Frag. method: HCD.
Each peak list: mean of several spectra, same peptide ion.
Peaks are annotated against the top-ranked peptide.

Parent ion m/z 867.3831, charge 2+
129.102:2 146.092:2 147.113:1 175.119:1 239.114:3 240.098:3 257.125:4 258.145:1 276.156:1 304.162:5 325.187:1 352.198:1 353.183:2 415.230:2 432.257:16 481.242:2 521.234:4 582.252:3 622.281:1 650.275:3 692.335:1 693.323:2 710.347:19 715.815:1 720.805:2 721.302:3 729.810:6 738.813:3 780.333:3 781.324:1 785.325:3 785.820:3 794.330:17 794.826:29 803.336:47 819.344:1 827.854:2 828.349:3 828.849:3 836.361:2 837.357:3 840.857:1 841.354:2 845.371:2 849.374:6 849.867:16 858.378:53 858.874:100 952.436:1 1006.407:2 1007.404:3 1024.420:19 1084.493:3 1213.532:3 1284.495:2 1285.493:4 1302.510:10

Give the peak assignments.
129.10 y1-H2O; 147.11 y1; 239.11 b2-H2O; 240.10 b2-NH3; 257.13 b2; 258.15 y2-H2O; 276.16 y2; 352.20 b3-H2O; 353.18 b3-NH3; 415.23 y3-NH3; 432.26 y3; 521.23 b4; 622.28 a5; 650.28 b5; 692.34 y5-H2O; 693.32 y5-NH3; 710.35 y5; 720.81 b12-H2O++; 721.30 b12-H2O++ 13C; 729.81 b12++; 785.33 b13-H2O++; 785.82 b13-NH3++; 794.33 b13++; 794.83 b13++ 13C; 858.38 parent-H2O++; 858.87 parent-NH3++; 1006.41 b9-H2O; 1007.40 b9-H2O 13C; 1024.42 b9; 1084.49 y9; 1213.53 y10; 1284.50 b11-H2O; 1285.49 b11-NH3; 1302.51 b11

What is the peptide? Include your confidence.
QQIEEATSDYDREK + a sodium ion in place of a proton (+21.982 Da) (site open) (confident)

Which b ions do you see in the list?
b2, b4, b5, b9, b11, b12 and b13.